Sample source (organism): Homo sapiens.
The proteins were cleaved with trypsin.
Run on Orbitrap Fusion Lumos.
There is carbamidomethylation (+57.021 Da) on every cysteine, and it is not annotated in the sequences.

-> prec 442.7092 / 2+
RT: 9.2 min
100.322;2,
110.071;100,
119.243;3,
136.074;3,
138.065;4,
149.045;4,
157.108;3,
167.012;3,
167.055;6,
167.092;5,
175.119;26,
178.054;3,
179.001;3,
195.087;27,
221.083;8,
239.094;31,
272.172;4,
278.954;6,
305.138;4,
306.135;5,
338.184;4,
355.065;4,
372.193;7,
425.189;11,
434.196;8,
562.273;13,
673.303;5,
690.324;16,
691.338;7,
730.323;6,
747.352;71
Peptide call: HGQSHYR - confident, 99%
Elemental formula: C37H53N15O11; Intensity explained: 69%; Backbone bonds with an ion: 5 of 6; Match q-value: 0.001; Observed mass: 883.404 Da; Specificity: one end was not made by the enzyme; Residues whose order the peaks leave open: S4-H5
Interpreted peaks: {"y1 +R": 175.119, "y2 +Y": 338.184, "y4 +SH": 562.273, "y6 +GQ": 747.352, "b2 +HG": 195.087, "y1-H2O": 157.108, "y5-NH3": 673.303, "y6-NH3": 730.323, "b3-H2O": 305.138, "a2": 167.092, "precursor-NH3++": 434.196, "imm(H)": 110.071, "imm(Y)": 136.074}